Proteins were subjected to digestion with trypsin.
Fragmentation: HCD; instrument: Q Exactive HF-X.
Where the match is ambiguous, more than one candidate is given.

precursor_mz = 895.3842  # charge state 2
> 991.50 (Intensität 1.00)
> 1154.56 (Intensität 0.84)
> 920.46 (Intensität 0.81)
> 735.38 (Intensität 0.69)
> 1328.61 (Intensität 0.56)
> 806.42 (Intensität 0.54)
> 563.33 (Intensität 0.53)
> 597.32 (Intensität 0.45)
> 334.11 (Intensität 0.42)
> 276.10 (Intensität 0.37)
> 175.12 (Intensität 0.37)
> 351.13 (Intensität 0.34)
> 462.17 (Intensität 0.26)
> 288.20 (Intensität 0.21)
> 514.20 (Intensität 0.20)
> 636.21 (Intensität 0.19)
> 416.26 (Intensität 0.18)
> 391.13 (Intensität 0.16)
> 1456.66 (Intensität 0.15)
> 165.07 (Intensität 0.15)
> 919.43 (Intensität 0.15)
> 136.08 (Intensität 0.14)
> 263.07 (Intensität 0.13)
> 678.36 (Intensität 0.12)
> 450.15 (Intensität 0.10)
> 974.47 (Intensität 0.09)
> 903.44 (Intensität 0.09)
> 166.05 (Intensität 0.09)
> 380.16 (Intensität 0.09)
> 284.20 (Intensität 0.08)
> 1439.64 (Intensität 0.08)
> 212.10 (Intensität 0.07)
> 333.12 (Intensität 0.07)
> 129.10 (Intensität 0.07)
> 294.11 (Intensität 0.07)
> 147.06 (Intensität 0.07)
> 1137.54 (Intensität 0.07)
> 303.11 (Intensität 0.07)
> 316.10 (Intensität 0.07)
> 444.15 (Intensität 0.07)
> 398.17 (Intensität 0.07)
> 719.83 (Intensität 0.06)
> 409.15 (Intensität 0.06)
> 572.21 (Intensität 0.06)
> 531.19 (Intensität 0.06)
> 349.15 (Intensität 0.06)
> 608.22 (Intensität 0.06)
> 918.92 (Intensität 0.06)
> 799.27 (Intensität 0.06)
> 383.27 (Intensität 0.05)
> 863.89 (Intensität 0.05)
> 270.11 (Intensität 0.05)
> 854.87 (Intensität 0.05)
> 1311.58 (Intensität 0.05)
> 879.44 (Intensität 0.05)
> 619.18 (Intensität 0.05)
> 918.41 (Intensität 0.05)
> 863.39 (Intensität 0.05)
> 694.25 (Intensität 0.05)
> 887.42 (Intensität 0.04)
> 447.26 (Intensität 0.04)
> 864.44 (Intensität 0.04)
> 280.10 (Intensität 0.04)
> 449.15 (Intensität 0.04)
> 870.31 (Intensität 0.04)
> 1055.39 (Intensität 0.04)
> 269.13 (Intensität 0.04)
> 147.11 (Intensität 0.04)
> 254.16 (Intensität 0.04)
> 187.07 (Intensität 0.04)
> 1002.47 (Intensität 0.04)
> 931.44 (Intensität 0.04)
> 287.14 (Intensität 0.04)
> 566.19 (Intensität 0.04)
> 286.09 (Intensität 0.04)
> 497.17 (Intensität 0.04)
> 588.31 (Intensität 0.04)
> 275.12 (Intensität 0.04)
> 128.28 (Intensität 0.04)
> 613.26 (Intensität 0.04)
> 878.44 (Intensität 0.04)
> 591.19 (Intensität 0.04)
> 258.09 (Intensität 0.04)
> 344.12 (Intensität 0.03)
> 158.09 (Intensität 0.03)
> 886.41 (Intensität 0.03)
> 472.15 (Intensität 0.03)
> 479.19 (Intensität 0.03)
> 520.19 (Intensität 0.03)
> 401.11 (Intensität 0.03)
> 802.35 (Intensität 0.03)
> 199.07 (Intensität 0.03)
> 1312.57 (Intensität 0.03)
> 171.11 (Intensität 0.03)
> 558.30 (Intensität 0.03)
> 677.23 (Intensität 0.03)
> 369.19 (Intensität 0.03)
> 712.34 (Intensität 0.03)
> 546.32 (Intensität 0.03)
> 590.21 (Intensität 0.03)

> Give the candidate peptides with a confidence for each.
1) ADM(ox)QC(pam)YANAGDFQLR: strong

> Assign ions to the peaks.
991.50 -> y9; 1154.56 -> y10; 920.46 -> y8; 735.38 -> y6; 1328.61 -> y11; 806.42 -> y7; 563.33 -> y4; 334.11 -> b3; 276.10 -> int M(ox)Q; 175.12 -> y1; 462.17 -> b4; 288.20 -> y2; 636.21 -> b5; 416.26 -> y3; 391.13 -> int DM(ox)Q; 1456.66 -> y12; 136.08 -> imm Y; 263.07 -> int DM(ox); 678.36 -> y5; 450.15 -> int M(ox)QC(pam); 974.47 -> y9-NH3; 903.44 -> y8-NH3; 1439.64 -> y12-NH3; 1137.54 -> y10-NH3; 303.11 -> int QC(pam); 316.10 -> b3-H2O; 444.15 -> b4-H2O; 398.17 -> b4-CH4SO; 719.83 -> y12-H2O 2+; 409.15 -> int C(pam)YA; 572.21 -> b5-CH4SO; 349.15 -> int YAN; 608.22 -> a5; 799.27 -> b6; 863.89 -> parent-CH4SO 2+ M+1; 270.11 -> b3-CH4SO; 1311.58 -> y11-NH3; 619.18 -> b5-NH3; 863.39 -> parent-CH4SO 2+; 870.31 -> b7; 1055.39 -> b9; 187.07 -> b2; 275.12 -> int QC(pam)-CO; 158.09 -> y1-NH3; 802.35 -> y13 2+